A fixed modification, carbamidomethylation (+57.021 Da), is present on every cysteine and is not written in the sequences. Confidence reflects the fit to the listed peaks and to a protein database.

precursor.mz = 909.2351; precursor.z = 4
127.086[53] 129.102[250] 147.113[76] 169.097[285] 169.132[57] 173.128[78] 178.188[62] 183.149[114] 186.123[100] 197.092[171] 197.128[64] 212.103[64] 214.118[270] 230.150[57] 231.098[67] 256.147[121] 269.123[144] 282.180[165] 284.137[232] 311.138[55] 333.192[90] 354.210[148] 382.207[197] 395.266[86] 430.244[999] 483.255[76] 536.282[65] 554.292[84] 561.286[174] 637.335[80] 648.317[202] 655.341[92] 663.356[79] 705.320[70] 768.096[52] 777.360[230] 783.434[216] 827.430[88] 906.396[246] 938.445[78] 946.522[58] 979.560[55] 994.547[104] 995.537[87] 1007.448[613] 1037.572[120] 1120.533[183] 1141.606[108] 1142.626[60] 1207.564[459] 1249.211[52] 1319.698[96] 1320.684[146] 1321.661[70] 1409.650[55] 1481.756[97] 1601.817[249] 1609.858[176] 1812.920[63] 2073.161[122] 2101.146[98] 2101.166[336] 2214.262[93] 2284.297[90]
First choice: VNPGGGITATKPVTSGEQKPIPALLSLTEESMPWK (probable, 90%)
Mods: none
Stretches of unproven order: V1-N2, P3-K11, P12-I21, P22-L25
Identified fragments: 147.113 = y1 +K | 333.192 = y2 +W | 430.244 = y3 +P | 561.286 = y4 +M | 648.317 = y5 +S | 777.360 = y6 +E | 906.396 = y7 +E | 1007.448 = y8 +T | 1120.533 = y9 +L | 1207.564 = y10 +S | 1601.817 = y14 | 1319.698 = y24^2 | 214.118 = b2 +VN | 129.102 = y1-H2O | 197.092 = b2-NH3 | 186.123 = a2 | 169.097 = int(PA) | 169.132 = int(PV-CO) | 197.128 = int(PV) | 212.103 = int(NP) | 230.150 = int(TK) | 231.098 = int(TE) | 269.123 = int(NPG) | 282.180 = int(IPA) | 284.137 = int(PW) | 354.210 = int(QKP) | 382.207 = int(PGGGI) | 395.266 = int(IPAL) | 483.255 = int(EQKP)

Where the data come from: Enzyme: trypsin. Analysis was carried out on Orbitrap Fusion Lumos.